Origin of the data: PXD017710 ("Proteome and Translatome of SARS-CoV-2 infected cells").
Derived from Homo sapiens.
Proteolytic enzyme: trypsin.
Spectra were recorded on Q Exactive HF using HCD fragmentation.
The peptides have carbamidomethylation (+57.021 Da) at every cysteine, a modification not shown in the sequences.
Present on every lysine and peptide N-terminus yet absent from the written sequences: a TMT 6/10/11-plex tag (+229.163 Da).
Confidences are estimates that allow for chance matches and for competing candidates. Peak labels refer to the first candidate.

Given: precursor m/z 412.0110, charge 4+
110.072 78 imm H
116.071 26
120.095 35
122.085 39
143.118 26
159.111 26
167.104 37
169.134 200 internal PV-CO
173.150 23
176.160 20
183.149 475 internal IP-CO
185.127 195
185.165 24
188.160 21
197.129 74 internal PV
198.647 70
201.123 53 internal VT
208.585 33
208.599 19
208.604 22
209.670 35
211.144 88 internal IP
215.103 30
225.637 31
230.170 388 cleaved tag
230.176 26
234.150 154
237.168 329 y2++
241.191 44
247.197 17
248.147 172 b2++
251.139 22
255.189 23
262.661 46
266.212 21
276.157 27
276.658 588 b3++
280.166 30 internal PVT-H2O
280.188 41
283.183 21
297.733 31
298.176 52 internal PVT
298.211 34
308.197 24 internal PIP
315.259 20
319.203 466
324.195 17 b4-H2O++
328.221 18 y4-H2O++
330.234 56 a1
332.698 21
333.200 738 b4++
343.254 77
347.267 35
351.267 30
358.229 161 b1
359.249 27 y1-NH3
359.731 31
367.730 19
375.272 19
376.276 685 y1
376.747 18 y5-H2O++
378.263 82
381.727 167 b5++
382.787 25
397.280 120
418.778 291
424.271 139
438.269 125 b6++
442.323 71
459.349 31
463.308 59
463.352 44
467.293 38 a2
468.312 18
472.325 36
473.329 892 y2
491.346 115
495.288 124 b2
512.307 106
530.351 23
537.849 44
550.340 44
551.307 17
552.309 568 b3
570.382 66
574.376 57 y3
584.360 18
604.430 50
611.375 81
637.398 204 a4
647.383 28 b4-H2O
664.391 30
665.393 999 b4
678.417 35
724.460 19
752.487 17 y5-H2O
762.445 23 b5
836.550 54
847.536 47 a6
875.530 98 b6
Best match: QHGIPIPVTPK (prob. 0.99)
Formula: C71[13C]8H131N17[15N]2O18
Theoretical neutral mass: 1644.0129 Da
Intensity explained: 68%
From protein: Argininosuccinate synthase (ASS1, P00966)
Protein positions: 166-176